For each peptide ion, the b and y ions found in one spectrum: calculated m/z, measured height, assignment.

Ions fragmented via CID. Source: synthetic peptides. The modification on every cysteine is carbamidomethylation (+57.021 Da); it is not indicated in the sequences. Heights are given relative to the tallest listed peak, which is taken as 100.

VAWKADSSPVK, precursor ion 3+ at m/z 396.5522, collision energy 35
171.1128 (14) [b2] 172.1206 (2) [y3++] 336.1792 (1) [b6++] 343.2340 (3) [y3] 416.2322 (4) [y8++] 509.2718 (50) [y9++]
517.2980 (3) [y5] 544.7904 (100) [y10++] 703.3621 (5) [y7]

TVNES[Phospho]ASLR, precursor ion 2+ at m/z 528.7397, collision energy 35
175.1190 (9) [y1] 201.1234 (22) [b2] 288.2030 (7) [y2] 315.1663 (6) [b3] 371.6602 (4) [y6++] 375.2350 (12) [y3]
428.6817 (49) [y7++] 444.2089 (6) [b4] 446.2722 (7) [y4] 478.2159 (10) [y8++] 613.2705 (15) [y5] 682.2444 (1) [b6]
742.3131 (9) [y6] 769.2764 (1) [b7] 856.3560 (100) [y7] 882.3605 (2) [b8]

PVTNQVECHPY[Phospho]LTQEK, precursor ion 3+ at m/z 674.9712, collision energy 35
197.1284 (1) [b2] 276.1554 (1) [y2] 298.1761 (2) [b3] 412.2191 (2) [b4] 431.1913 (1) [y6++] 479.7177 (14) [y7++]
505.2617 (2) [y4] 533.2427 (5) [b9++] 540.2776 (2) [b5] 548.2472 (3) [y8++] 581.7691 (2) [b10++] 618.3457 (5) [y5]
628.2625 (6) [y9++] 639.3461 (5) [b6] 692.7838 (2) [y10++] 742.3180 (11) [y11++] 768.3887 (2) [b7] 806.3473 (1) [y12++]
861.3754 (2) [y6] 863.3688 (12) [y13++] 874.3791 (2) [b14++] 913.8926 (100) [y14++] 928.4193 (1) [b8] 938.9004 (4) [b15++]
958.4282 (13) [y7] 963.4268 (8) [y15++] 1065.4781 (4) [b9] 1095.4871 (1) [y8]

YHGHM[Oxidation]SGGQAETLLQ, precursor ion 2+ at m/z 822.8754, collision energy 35
260.1605 (3) [y2] 301.1295 (2) [b2] 474.2922 (2) [y4] 586.2329 (2) [b11++] 603.3348 (1) [y5] 636.7567 (8) [b12++]
642.2453 (2) [b5] 674.3719 (1) [y6] 693.2988 (25) [b13++] 741.3437 (8) [y14++] 749.8408 (100) [b14++] 971.3788 (4) [b9]
1042.4159 (4) [b10] 1171.4585 (8) [b11] 1272.5062 (3) [b12] 1344.6212 (4) [y13] 1385.5903 (9) [b13] 1498.6743 (3) [b14]

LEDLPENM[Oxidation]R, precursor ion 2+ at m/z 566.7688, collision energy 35
243.1339 (12) [b2] 322.1544 (1) [y2] 331.6500 (7) [y5++] 358.1609 (31) [b3] 388.1920 (2) [y6++] 436.1973 (4) [y3]
445.7055 (4) [y7++] 471.2449 (30) [b4] 510.2267 (4) [y8++] 662.2927 (100) [y5] 697.3403 (1) [b6] 775.3767 (8) [y6]
890.4036 (27) [y7]

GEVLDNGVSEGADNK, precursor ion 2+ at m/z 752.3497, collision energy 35
261.1557 (8) [y2] 286.1397 (13) [b3] 376.1827 (11) [y3] 399.2238 (9) [b4] 447.2198 (4) [y4] 504.2412 (31) [y5]
514.2507 (10) [b5] 609.7835 (19) [y12++] 628.2937 (7) [b6] 633.2839 (23) [y6] 659.3177 (24) [y13++] 685.3151 (6) [b7]
720.3159 (100) [y7] 723.8390 (2) [y14++] 784.3835 (22) [b8] 819.3843 (9) [y8] 871.4156 (9) [b9] 876.4058 (32) [y9]
990.4487 (36) [y10] 1000.4582 (14) [b10] 1057.4796 (4) [b11] 1105.4756 (50) [y11] 1128.5167 (11) [b12] 1218.5597 (22) [y12]
1243.5437 (16) [b13] 1317.6281 (2) [y13] 1357.5867 (4) [b14]